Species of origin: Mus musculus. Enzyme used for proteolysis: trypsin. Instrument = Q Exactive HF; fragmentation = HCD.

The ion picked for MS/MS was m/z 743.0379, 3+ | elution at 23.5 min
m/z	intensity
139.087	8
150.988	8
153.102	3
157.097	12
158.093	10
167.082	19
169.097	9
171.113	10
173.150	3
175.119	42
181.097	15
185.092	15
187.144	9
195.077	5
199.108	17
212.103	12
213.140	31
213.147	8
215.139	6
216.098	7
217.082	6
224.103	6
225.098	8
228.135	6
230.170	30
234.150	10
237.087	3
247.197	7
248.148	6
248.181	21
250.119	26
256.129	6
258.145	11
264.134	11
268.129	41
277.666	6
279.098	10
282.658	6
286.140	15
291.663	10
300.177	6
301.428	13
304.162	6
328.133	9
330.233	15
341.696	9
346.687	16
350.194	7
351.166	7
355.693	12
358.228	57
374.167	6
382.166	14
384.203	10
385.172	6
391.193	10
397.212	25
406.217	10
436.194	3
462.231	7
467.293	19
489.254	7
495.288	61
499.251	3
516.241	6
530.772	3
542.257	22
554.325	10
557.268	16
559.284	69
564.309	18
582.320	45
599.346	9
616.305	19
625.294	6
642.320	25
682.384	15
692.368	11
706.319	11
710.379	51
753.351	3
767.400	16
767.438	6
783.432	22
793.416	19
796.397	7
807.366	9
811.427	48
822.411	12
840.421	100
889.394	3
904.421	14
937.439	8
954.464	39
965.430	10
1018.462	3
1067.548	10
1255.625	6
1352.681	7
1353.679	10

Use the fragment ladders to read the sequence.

The uncharged mass of the precursor at m/z 743.0379 (3+) is 2226.092 Da.

The y ions, taken from the C-terminus, build up from water plus a proton (19.018):
y1 175.119: +156.101 = R
y2 304.162: +129.043 = E
y3 391.193: +87.031 = S
y4 462.231: +71.038 = A
y5 559.284: +97.053 = P
y6 706.319: +147.035 = M(+15.99)
y7 807.366: +101.047 = T
y8 904.421: +97.055 = P
y9 1018.462: +114.041 = N
Delta mass, final y ion to intact peptide (MH+): 1208.64 = a stretch of undetermined residues

b ions in order from the N-terminus, measured from a proton (1.007):
b1 358.228: +357.221 = Q with the terminal +229.16
b2 495.288: +137.060 = H
b3 582.320: +87.032 = S
b4 710.379: +128.059 = Q
b5 811.427: +101.048 = T

The complement of y 1018.462 lies 398.22 from b 811.427: a stretch of undetermined residues

These steps get as far as (+229.16)-QHSQT[gap 398.22]NPTM(+15.99)PASER, leaving the gaps open.

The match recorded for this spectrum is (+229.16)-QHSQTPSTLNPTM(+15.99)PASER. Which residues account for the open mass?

The gap of 398.22 is PSTL, calculated 398.217.
Whole peptide: calculated 2226.090 Da, measured 2226.092.

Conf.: 0.99
Ion assignments: 175.12 y1, 304.16 y2, 391.19 y3, 462.23 y4, 559.28 y5, 706.32 y6, 807.37 y7, 904.42 y8, 1018.46 y9, 358.23 b1, 495.29 b2, 248.15 b2++, 582.32 b3, 291.66 b3++, 710.38 b4, 355.69 b4++, 811.43 b5, 406.22 b5++, 158.09 y1-NH3, 374.17 y3-NH3, 542.26 y5-NH3, 642.32 y6-CH4SO, 840.42 y8-CH4SO, 954.46 y9-CH4SO, 1067.55 y10-CH4SO, 557.27 y10-H2O++, 1255.63 y12-CH4SO, 1352.68 y13-CH4SO, 564.31 b3-H2O, 282.66 b3-H2O++, 692.37 b4-H2O, 346.69 b4-H2O++, 793.42 b5-H2O, 397.21 b5-H2O++, 489.25 b7-H2O++, 330.23 a1, 467.29 a2, 554.33 a3, 682.38 a4, 783.43 a5, 157.10 int(PS-CO), 167.08 int(PS-H2O), 169.10 int(PA), 171.11 int(TP-CO), 181.10 int(TP-H2O), 185.09 int(PS), 187.14 int(TL-CO), 199.11 int(TP), 212.10 int(NP), 215.14 int(TL), 216.10 int(SQ), 217.08 int(SE), 225.10 int(HS), 228.14 int(LN), 256.13 int(PAS), 268.13 int(TPS-H2O), 286.14 int(TPS), 385.17 int(PASE), 230.17 intact tag, 1353.68 y13-CH4SO iso1